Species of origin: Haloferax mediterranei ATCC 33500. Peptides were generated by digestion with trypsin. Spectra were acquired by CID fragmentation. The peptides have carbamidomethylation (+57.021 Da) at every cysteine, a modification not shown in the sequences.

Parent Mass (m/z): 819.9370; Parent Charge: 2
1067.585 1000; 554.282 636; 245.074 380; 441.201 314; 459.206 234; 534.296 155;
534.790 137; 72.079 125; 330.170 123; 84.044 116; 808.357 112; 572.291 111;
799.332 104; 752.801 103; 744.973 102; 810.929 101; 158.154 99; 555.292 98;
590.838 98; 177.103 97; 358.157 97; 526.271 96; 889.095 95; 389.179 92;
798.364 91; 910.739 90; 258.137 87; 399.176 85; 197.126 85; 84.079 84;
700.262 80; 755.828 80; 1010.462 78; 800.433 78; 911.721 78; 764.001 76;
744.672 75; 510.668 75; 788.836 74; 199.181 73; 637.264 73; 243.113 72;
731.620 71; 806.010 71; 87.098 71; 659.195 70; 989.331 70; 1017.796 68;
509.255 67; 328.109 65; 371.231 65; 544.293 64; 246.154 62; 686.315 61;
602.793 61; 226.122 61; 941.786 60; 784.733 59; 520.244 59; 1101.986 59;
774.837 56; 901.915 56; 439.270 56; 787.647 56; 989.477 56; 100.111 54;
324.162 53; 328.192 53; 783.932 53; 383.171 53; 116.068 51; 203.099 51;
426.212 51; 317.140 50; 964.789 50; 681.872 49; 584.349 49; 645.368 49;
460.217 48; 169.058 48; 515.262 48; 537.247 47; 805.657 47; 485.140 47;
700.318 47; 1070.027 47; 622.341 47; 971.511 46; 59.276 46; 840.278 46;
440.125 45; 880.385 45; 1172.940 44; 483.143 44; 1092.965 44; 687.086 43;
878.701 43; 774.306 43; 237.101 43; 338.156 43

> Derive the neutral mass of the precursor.
(m/z − 1.00728) × 2 = 1637.859 Da.

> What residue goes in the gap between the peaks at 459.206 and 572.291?
The gap is 113.085, which matches leucine or isoleucine (L/I), residue mass 113.084.

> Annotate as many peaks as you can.
84.044: E-18 immonium, 245.074: b2, 246.154: y2, 330.170: a3, 358.157: b3, 441.201: b4-18, 459.206: b4, 534.296: y10^2, 544.293: a5, 554.282: b5-18, 572.291: b5, 584.349: y5, 590.838: y11^2, 800.433: y7, 810.929: p-18^2, 1067.585: y10

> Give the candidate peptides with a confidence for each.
{"DELTLPGLSEPQLAR": "99%"}

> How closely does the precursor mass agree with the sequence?
m/z calculated: 819.9385. Resulting error: -1.8 ppm.

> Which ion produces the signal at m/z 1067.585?
That peak, m/z 1067.585, is y10: the last 10 residues (PGLSEPQLAR), charge 1+.